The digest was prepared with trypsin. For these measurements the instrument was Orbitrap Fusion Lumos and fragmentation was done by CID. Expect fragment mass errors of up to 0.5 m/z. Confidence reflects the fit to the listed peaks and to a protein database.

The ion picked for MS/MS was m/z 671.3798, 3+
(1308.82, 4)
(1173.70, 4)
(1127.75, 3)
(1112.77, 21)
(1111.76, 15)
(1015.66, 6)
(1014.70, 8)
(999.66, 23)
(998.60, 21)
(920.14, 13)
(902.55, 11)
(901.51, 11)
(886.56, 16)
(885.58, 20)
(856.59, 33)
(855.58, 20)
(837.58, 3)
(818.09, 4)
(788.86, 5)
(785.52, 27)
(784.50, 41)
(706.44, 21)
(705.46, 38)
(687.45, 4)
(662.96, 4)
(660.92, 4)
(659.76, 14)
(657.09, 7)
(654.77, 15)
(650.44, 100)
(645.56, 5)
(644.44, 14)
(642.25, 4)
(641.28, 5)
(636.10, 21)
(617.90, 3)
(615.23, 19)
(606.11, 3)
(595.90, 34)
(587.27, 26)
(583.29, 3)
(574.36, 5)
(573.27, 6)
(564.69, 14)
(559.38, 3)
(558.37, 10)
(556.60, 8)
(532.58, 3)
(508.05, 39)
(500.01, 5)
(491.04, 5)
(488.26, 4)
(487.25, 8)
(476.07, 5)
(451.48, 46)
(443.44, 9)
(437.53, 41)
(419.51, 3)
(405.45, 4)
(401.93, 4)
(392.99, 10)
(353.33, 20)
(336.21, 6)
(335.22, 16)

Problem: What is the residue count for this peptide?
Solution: Residues: 15.

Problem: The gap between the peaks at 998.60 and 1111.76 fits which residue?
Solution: gap=113.16; residue=leucine or isoleucine (L/I); residue mass=113.08

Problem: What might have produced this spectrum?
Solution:
1. [+229.1629]-ISQM[+15.9949]PVILTPLHFDR (prob. 99%)

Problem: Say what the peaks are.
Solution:
ion	m/z
b4²⁺	353.33
y6²⁺	392.99
y3	437.53
y7²⁺	443.44
b6²⁺	451.48
y8-H2O²⁺	491.04
y8²⁺	500.01
b7²⁺	508.05
y9²⁺	556.60
b3	558.37
b3 isotope	559.38
b8²⁺	564.69
b9²⁺	615.23
y11²⁺ or b10-H2O²⁺	654.77
b4	705.46
b4 isotope	706.44
y6	784.50
y7	885.58
b6	901.51
y8	998.60
b7	1014.70
b7 isotope	1015.66
y9	1111.76
b8	1127.75
b10-NH3	1308.82

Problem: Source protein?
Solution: GMP synthase [glutamine-hydrolyzing] (GMPS, P49915), residues 608 to 622.

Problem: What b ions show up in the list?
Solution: b3, b4, b6, b7, b8 and b9.

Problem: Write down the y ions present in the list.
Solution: y3, y6, y7, y8 and y9.